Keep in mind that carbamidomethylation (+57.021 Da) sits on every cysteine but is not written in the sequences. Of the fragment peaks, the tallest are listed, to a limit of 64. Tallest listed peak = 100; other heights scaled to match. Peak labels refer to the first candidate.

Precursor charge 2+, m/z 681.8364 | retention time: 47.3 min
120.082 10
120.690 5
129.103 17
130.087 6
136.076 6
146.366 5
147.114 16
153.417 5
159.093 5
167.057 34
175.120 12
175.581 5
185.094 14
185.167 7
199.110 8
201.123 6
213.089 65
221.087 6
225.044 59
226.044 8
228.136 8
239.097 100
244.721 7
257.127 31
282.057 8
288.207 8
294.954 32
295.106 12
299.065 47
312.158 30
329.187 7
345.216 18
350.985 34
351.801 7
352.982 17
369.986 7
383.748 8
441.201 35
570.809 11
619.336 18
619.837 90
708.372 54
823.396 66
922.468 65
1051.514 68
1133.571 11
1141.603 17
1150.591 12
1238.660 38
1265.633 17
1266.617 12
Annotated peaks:
* 175.120 = y1 +R
* 288.207 = y2 +L
* 708.372 = y6
* 823.396 = y7 +D
* 922.468 = y8 +V
* 1051.514 = y9 +E
* 1150.591 = y10 +V
* 213.089 = b2 +PD
* 312.158 = b3 +V
* 441.201 = b4 +E
* 1133.571 = y10-NH3
* 185.094 = a2
* 120.082 = imm F
Proposed sequence: PDVEVDGFSELR
Est. probability: 99%
Modifications: none | Elemental formula: C59H91N15O22 | Calculated mass: 1361.6463 Da | Mass error: +8.8 ppm | Share of listed intensity explained: 38% | Neutral mass: 1361.658 Da | Stretches of unproven order: P1-D2, G7-E10

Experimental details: The sample was sourced from Homo sapiens. Spectra were acquired by HCD fragmentation.